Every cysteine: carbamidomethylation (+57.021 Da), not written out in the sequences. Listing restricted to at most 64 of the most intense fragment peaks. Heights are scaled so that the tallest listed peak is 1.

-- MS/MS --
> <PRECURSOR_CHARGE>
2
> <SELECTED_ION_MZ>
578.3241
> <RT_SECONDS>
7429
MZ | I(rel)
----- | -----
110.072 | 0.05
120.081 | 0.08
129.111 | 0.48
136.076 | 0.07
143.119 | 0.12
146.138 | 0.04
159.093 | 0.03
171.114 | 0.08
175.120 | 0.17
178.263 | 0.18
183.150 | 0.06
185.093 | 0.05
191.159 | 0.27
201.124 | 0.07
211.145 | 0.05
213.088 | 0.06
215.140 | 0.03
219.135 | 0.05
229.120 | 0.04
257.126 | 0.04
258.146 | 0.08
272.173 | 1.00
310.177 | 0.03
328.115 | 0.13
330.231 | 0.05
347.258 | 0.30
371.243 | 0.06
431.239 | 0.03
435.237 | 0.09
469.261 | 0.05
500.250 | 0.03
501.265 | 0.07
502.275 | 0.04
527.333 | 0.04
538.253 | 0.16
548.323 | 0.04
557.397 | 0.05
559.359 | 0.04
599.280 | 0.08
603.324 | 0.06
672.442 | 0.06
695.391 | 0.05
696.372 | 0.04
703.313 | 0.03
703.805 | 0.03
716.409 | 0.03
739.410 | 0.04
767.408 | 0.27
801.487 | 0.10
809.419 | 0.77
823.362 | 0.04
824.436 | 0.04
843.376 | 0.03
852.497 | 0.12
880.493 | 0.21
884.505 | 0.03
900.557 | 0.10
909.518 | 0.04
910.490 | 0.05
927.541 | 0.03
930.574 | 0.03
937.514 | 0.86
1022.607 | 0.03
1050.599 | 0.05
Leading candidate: DLDRPVAIGLS
P(correct): 99%
Other candidates: none
PTMs: none
Molecular formula: C50H86N14O17
Calculated monoisotopic mass: 1154.6295 Da
Share of listed intensity explained: 26%
Source protein: Transcriptional regulator protein, AsnC/GntR family (RHE_PC00043, Q2K186)
Taxon: Rhizobium etli
Order taken from the database: D1-L2, D3-R4, P5-V6
Assigned peaks: 219.135 = y2, 229.120 = b2, 500.250 = b4, 696.372 = b6, 767.408 = b7, 880.493 = b8, 937.514 = b9, 469.261 = b9 2+, 1050.599 = b10, 258.146 = y3-H2O, 909.518 = y9-H2O, 1022.607 = y10-H2O, 201.124 = a2, 739.410 = a7, 852.497 = a8

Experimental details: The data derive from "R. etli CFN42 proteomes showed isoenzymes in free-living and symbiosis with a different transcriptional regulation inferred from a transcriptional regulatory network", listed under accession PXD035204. In terms of species, the sample is from Rhizobium etli CFN 42. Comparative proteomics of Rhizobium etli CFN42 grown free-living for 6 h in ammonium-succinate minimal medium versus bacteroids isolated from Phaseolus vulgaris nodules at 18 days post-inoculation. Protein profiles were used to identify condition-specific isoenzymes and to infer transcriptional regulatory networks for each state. The sample: strain: CFN42; material: bacteroids from root nodules; setting: symbiosis with Phaseolus vulgaris; time: 18 days post-inoculation. Peptides were generated by digestion with trypsin. Instrument: LTQ; fragmentation: HCD.